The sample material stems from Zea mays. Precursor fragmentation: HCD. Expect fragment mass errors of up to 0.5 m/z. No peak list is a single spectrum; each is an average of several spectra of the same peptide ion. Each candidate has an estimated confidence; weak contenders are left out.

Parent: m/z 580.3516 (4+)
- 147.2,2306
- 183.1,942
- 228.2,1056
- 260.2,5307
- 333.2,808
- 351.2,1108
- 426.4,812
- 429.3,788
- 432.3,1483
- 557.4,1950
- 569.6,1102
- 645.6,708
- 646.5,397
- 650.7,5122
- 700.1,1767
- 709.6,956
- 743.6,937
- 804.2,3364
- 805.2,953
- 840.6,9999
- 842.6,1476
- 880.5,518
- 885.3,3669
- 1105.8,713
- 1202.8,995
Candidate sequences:
  LILLPPSSTPPPHKPVLVGDLK: 90%
Elemental formula: C110H184N26O28 | Calculated monoisotopic mass: 2317.3773 Da | Intensity explained: 62% | Bonds covered: 9 of 21
What each peak is:
- 147.2,2306 <y1>
- 183.1,942 <none>
- 228.2,1056 <none>
- 260.2,5307 <y2>
- 333.2,808 <none>
- 351.2,1108 <none>
- 426.4,812 <none>
- 429.3,788 <none>
- 432.3,1483 <y4>
- 557.4,1950 <none>
- 569.6,1102 <none>
- 645.6,708 <none>
- 646.5,397 <none>
- 650.7,5122 <y12^2+>
- 700.1,1767 <none>
- 709.6,956 <none>
- 743.6,937 <y7>
- 804.2,3364 <none>
- 805.2,953 <none>
- 840.6,9999 <y8>
- 842.6,1476 <none>
- 880.5,518 <none>
- 885.3,3669 <y17^2+>
- 1105.8,713 <y10>
- 1202.8,995 <y11>